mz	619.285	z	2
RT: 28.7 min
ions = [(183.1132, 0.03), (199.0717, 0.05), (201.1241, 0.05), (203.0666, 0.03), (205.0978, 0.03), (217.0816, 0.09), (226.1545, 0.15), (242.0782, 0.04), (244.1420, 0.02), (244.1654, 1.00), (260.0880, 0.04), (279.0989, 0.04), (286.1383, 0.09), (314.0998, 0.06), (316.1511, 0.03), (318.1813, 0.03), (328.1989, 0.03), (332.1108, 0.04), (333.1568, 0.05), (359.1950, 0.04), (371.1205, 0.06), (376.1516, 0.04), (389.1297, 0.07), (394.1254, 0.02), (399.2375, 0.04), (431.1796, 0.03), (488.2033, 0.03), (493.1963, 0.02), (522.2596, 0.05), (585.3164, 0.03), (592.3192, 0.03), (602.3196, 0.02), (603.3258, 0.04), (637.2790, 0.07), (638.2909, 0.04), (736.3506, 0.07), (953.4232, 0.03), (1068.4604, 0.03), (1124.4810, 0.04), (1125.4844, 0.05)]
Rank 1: LGDSEVDYDPK (confident)
Chemical formula: C53H80N12O22 | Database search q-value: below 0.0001 | From protein: Dynein heavy chain (LMXM_26_1020, E9AY81) | Protein positions: 3073-3083 | Species: Leishmania mexicana | Neutral mass: 1236.555 Da | Residues whose order the peaks leave open: G2-D3, S4-E5, P10-K11
What each peak is:
| m/z | ion |
|---|---|
| 244.1654 | y2 |
| 359.1950 | y3 |
| 522.2596 | y4 |
| 637.2790 | y5 |
| 736.3506 | y6 |
| 1124.4810 | y10 |
| 286.1383 | b3 |
| 226.1545 | y2-H2O |
| 199.0717 | internal SE-H2O |
| 203.0666 | internal DS |
| 217.0816 | internal SE |
| 242.0782 | internal GDS-H2O |
| 260.0880 | internal GDS |
| 279.0989 | internal DY |
| 314.0998 | internal DSE-H2O |
| 316.1511 | internal SEV |
| 332.1108 | internal DSE |
| 376.1516 | internal YDP |
| 389.1297 | internal GDSE |
| 394.1254 | internal DYD |
| 431.1796 | internal DSEV |
| 493.1963 | internal VDYD |
| 1125.4844 | y10 M+1 |

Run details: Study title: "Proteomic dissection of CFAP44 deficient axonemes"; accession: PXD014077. The sample material stems from Leishmania mexicana MHOM/GT/2001/U1103. Experimental condition: strain: MHOM/GT/2001/U1103 Cas9 T7; material: flagellar skeletons (axonemes) of promastigotes; genotype: parental (Cas9 T7); extract: detergent- and salt-insoluble flagellar skeleton fraction. Proteins were subjected to digestion with trypsin. The instrument in this experiment was Q Exactive; ions were fragmented by HCD.